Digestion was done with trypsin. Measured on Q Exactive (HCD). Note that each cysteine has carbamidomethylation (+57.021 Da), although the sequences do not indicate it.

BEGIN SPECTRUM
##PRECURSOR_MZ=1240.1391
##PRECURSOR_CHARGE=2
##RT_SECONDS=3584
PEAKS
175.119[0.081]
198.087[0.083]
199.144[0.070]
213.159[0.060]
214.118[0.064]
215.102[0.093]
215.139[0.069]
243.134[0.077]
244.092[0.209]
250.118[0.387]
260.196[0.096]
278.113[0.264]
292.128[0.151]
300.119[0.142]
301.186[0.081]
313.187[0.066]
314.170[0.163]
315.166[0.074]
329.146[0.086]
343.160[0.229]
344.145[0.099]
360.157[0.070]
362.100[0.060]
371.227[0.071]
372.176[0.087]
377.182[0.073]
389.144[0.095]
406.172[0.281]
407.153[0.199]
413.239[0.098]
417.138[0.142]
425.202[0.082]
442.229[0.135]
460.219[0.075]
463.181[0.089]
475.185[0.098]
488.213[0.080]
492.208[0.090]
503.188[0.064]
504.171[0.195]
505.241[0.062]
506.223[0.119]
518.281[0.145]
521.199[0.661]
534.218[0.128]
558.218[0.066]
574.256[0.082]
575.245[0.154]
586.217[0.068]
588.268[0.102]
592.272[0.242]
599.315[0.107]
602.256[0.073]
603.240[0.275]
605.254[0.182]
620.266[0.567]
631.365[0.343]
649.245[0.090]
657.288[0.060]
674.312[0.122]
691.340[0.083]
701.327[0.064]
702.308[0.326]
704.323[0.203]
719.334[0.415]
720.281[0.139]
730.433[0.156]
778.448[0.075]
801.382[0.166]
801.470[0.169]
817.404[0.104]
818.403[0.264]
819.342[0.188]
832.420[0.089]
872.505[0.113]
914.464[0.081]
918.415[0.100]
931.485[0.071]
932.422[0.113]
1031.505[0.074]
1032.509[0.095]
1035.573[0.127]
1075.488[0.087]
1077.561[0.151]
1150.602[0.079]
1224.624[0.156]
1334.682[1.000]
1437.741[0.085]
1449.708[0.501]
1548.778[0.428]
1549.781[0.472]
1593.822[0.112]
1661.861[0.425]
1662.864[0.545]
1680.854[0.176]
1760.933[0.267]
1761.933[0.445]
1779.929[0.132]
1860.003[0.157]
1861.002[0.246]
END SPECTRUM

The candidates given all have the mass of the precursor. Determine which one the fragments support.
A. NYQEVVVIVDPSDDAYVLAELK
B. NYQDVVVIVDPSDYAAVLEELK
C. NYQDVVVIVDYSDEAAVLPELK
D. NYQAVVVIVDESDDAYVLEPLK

Option B. In terms of matched b and y ions, the counts are 4 for A, 21 for B, 14 for C and 3 for D.

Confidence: 99%
Matched peaks: int(VV) at 199.144, int(VI) at 213.159, int(DV) at 215.102, int(LE-CO) at 215.139, int(LE) at 243.134, int(QD) at 244.092, a2 at 250.118, y2 at 260.196, b2 at 278.113, int(YQ) at 292.128, int(DPS) at 300.119, int(DVV) at 314.170, int(QDV) at 343.160, y3-H2O at 371.227, int(LEE) at 372.176, b3-NH3 at 389.144, b3 at 406.172, int(YQD) at 407.153, int(DVVV) at 413.239, int(QDVV) at 442.229, int(PSDY) at 463.181, b4-H2O at 503.188, b4-NH3 at 504.171, int(YQDV) at 506.223, y4 at 518.281, b4 at 521.199, int(PSDYA) at 534.218, a5 at 592.272, b5-H2O at 602.256, b5-NH3 at 603.240, int(PSDYAA) at 605.254, b5 at 620.266, y5 at 631.365, a6 at 691.340, b6-H2O at 701.327, b6-NH3 at 702.308, b6 at 719.334, y6 at 730.433, b7-NH3 at 801.382, y7 at 801.470, b7 at 818.403, y8 at 872.505, b8-NH3 at 914.464, b8 at 931.485, y9 at 1035.573, y10 at 1150.602, b11-H2O at 1224.624, y12 at 1334.682, y13 at 1449.708, y14 at 1548.778, y14 M+1 at 1549.781, y15 at 1661.861, y15 M+1 at 1662.864, y16 at 1760.933, y16 M+1 at 1761.933, y17 at 1860.003, y17 M+1 at 1861.002
Probable co-eluting peptide: LDDMLIVSGVNVFPSDIEYVVR (2+, m/z 1240.64): y1 at 175.119, b3 at 344.145, b4 at 475.185, b5 at 588.268, y6 at 778.448, y9 at 1077.561, y12 at 1437.741, y14 at 1593.822, y15 at 1680.854, y16 at 1779.929